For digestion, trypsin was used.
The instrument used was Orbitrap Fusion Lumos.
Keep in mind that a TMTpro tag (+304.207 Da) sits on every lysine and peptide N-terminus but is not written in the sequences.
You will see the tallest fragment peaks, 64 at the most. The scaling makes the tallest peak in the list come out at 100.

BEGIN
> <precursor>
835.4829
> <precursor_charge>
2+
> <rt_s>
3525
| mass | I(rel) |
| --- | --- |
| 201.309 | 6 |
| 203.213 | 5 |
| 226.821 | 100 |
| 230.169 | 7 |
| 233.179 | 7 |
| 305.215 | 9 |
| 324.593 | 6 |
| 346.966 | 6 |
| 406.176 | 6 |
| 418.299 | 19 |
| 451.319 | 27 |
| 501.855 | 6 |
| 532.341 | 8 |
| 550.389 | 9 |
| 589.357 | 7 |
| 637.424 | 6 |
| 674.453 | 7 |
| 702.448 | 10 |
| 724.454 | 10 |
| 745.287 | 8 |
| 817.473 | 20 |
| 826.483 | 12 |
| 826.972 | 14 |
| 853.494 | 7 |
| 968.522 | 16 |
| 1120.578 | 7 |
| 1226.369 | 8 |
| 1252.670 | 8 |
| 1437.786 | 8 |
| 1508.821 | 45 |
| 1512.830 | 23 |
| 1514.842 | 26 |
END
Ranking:
* LNGIDESSVK 0.99
Chemical formula: C60[13C]14H126N14[15N]4O24
Theoretical neutral mass: 1668.9543 Da
Precursor mass error: -1.9 ppm
Matched intensity: 43%
Cleavages seen: 9 of 9
Precursor neutral mass: 1668.951 Da
Stretches of unproven order: none
Labelled peaks: 305.215 -> cleaved tag | 418.299 -> b1 | 451.319 -> y1 | 532.341 -> b2 | 550.389 -> y2 | 589.357 -> b3 | 637.424 -> y3 | 674.453 -> a4 | 702.448 -> b4 | 724.454 -> y4 | 817.473 -> b5 | 826.483 -> precursor-H2O++ | 826.972 -> precursor-NH3++ | 853.494 -> y5 | 968.522 -> y6 | 1120.578 -> b8 | 1252.670 -> y9